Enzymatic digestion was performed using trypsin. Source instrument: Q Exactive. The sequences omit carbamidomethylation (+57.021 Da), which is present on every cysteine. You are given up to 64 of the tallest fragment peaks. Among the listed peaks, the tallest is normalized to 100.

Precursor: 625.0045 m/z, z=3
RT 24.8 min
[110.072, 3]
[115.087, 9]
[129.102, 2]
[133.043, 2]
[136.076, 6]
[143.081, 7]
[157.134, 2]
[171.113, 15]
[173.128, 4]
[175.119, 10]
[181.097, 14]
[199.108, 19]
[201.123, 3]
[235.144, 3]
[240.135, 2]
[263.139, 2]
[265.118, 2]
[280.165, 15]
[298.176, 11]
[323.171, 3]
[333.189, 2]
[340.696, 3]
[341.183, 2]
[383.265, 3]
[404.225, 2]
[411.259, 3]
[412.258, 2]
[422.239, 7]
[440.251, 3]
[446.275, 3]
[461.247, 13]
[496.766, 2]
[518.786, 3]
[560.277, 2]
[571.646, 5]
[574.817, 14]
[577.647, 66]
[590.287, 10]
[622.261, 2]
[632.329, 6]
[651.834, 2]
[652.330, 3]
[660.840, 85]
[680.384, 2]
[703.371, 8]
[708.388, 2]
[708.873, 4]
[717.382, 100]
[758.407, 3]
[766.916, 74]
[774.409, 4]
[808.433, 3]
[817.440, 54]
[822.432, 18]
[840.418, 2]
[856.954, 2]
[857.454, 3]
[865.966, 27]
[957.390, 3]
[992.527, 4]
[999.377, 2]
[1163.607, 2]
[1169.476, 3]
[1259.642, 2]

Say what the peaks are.
175.119 y1 +R; 680.384 y6; 340.696 y6++; 992.527 y9 +PQS; 496.766 y9++; 574.817 y10++ +R; 632.329 y11++ +D; 660.840 y12++ +G; 717.382 y13++ +L; 766.916 y14++ +V; 817.440 y15++ +T; 865.966 y16++ +P; 577.647 y16+++; 143.081 b2 +AA; 240.135 b3 +P; 341.183 b4 +T; 440.251 b5 +V; 651.834 y12-H2O++; 652.330 y12-NH3++; 708.873 y13-NH3++; 758.407 y14-NH3++; 808.433 y15-H2O++; 856.954 y16-H2O++; 857.454 y16-NH3++; 323.171 b4-H2O; 422.239 b5-H2O; 115.087 a2; 412.258 a5; 171.113 int. LG; 173.128 int. TV-CO; 181.097 int. PT-H2O; 199.108 int. PT; 201.123 int. TV; 280.165 int. PTV-H2O; 298.176 int. PTV; 411.259 int. PTVL; 110.072 immonium H

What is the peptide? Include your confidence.
AAPTVLGDRPQSPSALHR
Match confidence: 0.99